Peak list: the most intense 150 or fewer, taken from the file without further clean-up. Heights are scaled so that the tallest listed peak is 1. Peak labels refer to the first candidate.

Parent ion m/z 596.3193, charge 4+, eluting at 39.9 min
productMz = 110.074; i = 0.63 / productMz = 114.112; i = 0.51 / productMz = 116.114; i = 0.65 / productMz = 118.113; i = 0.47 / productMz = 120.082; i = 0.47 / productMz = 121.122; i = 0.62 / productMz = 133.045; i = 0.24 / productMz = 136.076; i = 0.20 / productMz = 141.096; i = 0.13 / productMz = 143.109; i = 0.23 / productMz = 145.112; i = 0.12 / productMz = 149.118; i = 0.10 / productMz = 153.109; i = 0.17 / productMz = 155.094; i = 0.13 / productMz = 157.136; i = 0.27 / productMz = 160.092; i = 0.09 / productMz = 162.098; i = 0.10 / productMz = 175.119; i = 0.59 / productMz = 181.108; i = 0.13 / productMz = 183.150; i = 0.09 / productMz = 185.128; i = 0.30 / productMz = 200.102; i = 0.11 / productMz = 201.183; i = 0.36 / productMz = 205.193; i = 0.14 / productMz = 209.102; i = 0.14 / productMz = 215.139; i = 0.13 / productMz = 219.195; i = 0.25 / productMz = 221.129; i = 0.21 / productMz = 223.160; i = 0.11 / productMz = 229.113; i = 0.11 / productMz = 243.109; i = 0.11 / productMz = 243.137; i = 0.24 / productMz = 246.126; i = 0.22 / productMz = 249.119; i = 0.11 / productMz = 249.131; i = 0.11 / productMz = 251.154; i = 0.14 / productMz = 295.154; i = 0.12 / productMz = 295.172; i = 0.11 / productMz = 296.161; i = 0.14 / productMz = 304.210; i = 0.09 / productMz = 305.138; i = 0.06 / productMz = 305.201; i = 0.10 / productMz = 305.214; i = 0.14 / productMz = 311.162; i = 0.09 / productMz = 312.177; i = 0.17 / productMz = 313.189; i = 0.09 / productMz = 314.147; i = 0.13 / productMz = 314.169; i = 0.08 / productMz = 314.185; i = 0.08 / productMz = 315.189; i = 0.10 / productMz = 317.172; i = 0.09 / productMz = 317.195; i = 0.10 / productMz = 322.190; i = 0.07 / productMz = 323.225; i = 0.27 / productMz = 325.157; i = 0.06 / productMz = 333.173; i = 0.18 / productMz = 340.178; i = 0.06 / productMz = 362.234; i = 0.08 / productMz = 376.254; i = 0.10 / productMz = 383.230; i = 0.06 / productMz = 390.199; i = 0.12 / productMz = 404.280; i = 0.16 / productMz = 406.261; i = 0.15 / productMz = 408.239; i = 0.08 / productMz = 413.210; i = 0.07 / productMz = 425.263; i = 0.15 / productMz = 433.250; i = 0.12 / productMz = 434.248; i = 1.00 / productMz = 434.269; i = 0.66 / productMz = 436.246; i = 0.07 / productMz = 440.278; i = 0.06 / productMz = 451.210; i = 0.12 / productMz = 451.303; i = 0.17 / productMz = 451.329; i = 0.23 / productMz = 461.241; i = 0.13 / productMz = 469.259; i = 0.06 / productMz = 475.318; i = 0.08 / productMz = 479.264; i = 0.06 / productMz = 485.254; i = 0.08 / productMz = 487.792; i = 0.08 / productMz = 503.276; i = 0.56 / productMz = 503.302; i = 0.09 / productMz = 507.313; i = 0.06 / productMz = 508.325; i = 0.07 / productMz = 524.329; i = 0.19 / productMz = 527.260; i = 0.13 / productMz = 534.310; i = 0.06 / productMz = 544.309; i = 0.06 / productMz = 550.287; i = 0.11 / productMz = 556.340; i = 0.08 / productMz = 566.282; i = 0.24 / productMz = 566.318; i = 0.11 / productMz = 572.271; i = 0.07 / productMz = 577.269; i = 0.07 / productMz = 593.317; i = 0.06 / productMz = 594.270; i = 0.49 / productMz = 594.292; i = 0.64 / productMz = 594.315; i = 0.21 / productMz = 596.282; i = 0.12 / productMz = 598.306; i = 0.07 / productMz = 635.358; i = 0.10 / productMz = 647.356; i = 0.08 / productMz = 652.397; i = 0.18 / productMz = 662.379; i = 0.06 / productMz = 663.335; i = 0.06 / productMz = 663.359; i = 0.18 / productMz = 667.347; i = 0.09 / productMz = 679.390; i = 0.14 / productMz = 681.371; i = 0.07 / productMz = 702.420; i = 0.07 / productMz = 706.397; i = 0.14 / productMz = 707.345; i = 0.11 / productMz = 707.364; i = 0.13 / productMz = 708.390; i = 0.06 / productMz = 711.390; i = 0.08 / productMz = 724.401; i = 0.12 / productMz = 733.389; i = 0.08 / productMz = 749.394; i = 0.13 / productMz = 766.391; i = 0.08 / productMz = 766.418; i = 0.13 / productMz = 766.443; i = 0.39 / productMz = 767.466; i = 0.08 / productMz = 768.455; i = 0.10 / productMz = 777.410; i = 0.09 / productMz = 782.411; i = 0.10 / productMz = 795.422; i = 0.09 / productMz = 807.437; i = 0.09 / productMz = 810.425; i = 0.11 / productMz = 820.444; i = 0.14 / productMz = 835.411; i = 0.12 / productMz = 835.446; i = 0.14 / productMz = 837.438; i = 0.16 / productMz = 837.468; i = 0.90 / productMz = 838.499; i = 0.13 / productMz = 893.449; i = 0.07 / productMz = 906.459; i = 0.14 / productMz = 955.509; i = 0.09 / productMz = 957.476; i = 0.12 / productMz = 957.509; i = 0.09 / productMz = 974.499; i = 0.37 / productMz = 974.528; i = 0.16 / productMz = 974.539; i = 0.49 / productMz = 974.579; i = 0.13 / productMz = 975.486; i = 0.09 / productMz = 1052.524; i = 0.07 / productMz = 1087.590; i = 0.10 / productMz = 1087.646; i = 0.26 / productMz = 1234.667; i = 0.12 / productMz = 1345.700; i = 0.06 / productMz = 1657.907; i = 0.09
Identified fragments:
110.07,imm H
114.11,tag reporter
116.11,tag reporter
118.11,tag reporter
121.12,tag reporter
175.12,y1+
295.15,y2-NH3+
296.16,int ALE-H2O
305.21,tag ion
312.18,y2+
313.19,int LQA
314.15,int ANQ
314.17,int ALE
322.19,int LHA
390.20,int LEF
406.26,a1+
408.24,y3-NH3+
425.26,y3+
434.25,b1+
461.24,int ALEF
469.26,int FLHA
507.31,y4-NH3+
524.33,y4+
527.26,int EFLH
544.31,y9++
566.28,a2+
594.29,b2+
635.36,y5-NH3+
652.40,y5+
707.36,b3+
749.39,y6-NH3+
766.44,y6+
820.44,y7-NH3+
837.47,y7+
906.46,b5+
957.51,y8-NH3+
974.53,y8+
1087.59,y9+
1234.67,y10+
1345.70,y11-H2O+
1657.91,y14-H2O+
Top candidate: (itraq8)-EC(cam)LQALEFLHANQVIHR
P(correct): 0.99
Precursor mass error: -4.2 ppm; Explained intensity: 40%; From protein: non-specific serine/threonine protein kinase (PAK2, A0ABI7XA10); Residues: 351-367; Organism: Felis catus; Order not fixed by the main ion series: Q4-A5, L6-E7

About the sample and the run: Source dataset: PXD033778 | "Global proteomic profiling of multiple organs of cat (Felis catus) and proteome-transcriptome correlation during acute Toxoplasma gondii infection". The biological material was derived from Felis catus. The sample: time: 7 days post-infection. Peptides were produced with trypsin as the protease. Which instrument? TripleTOF 5600.